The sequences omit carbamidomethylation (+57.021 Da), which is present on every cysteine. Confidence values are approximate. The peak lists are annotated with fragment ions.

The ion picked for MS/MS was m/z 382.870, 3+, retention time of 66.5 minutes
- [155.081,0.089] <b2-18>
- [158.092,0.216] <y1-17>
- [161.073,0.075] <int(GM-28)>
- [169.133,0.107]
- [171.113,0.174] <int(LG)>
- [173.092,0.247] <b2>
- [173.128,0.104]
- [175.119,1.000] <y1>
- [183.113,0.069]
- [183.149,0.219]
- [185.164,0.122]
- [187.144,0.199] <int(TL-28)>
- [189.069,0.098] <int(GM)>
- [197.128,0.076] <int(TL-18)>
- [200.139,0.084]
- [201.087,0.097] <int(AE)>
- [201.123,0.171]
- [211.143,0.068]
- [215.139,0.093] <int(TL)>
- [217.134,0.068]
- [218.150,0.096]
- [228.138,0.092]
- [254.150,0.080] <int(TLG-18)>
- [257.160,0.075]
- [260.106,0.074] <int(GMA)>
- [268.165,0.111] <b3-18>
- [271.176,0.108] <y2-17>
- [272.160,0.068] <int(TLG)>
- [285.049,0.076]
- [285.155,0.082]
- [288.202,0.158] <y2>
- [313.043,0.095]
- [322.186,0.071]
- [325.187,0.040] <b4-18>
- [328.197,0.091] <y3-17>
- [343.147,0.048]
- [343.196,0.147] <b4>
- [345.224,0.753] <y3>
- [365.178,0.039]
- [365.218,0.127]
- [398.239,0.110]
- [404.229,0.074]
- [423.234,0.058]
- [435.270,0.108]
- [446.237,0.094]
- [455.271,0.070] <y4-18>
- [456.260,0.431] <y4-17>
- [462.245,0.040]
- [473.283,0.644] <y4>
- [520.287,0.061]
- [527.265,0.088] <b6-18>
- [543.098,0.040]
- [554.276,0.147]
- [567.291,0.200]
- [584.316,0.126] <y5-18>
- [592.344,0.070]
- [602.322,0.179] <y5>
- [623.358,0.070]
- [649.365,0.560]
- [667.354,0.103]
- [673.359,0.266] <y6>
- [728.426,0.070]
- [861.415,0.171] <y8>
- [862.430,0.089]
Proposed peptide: ATLGMAEQGLR
How sure: near certain
Not ruled out: none found
Bond coverage: 9 of 10; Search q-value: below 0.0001; Organism: Ruegeria pomeroyi; Residues whose order the peaks leave open: A1-T2

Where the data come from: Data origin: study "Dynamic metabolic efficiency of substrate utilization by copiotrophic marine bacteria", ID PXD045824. Organisms in this study: Alteromonas macleodii and Ruegeria pomeroyi DSS-3. The digesting enzyme was trypsin. The mass spectrometer was Orbitrap Fusion.